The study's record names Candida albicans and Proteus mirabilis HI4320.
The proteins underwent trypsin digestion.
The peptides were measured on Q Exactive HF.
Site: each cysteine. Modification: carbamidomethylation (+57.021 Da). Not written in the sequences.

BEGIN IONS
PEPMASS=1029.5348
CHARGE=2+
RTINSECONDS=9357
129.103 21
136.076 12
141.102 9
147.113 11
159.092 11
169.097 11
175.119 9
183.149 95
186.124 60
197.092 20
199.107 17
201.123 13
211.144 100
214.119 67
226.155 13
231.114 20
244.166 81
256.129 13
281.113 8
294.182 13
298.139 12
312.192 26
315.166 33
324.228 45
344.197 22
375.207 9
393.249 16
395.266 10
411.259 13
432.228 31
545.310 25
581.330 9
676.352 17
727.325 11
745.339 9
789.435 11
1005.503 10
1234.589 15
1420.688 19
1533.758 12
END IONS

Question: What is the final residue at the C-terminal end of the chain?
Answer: K, lysine.

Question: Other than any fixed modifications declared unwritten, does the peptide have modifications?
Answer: Negative.

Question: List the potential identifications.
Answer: NVTPILSVNDSELMIGMPK (99%)

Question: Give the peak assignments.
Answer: 147.11 -> y1 | 244.17 -> y2 | 375.21 -> y3 | 432.23 -> y4 | 545.31 -> y5 | 676.35 -> y6 | 789.44 -> y7 | 1005.50 -> y9 | 1234.59 -> y11 | 1420.69 -> y13 | 1533.76 -> y14 | 214.12 -> b2 | 315.17 -> b3 | 129.10 -> y1-18 | 226.16 -> y2-18 | 197.09 -> b2-17 | 298.14 -> b3-17 | 186.12 -> a2 | 183.15 -> internal-PI-28 | 199.11 -> internal-TP | 201.12 -> internal-VT | 211.14 -> internal-PI | 294.18 -> internal-TPI-18 | 312.19 -> internal-TPI | 324.23 -> internal-PIL | 411.26 -> internal-VTPI